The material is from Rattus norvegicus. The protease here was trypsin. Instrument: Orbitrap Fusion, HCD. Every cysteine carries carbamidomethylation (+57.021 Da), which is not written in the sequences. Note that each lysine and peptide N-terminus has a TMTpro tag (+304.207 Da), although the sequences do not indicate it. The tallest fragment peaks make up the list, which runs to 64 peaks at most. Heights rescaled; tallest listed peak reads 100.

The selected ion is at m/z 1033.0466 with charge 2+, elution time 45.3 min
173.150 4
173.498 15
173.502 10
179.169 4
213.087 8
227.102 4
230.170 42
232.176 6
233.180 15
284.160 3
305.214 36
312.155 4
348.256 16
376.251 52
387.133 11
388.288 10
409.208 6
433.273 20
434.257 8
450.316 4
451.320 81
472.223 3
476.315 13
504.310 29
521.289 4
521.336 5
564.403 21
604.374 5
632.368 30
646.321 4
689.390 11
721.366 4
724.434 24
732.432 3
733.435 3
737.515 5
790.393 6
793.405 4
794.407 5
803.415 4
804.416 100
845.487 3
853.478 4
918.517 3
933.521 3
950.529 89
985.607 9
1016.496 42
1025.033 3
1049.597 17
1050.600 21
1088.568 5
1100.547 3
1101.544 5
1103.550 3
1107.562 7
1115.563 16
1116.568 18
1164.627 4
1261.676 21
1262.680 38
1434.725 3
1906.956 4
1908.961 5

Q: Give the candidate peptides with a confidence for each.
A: AGAQGDPDVPECLK (0.99)

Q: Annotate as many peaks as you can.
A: 213.09 [DP internal] | 227.10 [PE internal] | 305.21 [whole tag] | 312.16 [PDV internal] | 348.26 [a(1)] | 376.25 [b(1)] | 387.13 [PEC internal] | 409.21 [PDVP internal] | 433.27 [b(2)] | 451.32 [y(1)] | 476.32 [a(3)] | 504.31 [b(3)] | 564.40 [y(2)] | 604.37 [a(4)] | 632.37 [b(4)] | 689.39 [b(5)] | 724.43 [y(3)] | 804.42 [b(6)] | 853.48 [y(4)] | 950.53 [y(5)] | 1016.50 [b(8)] | 1049.60 [y(6)] | 1050.60 [y(6) M+1] | 1115.56 [b(9)] | 1116.57 [b(9) M+1] | 1164.63 [y(7)] | 1261.68 [y(8)]

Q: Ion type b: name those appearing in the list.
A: b1, b2, b3, b4, b5, b6, b8 and b9.

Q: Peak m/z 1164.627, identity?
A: Peak at m/z 1164.627, assigned y(7): the last 7 residues (DVPECLK), charge 1+.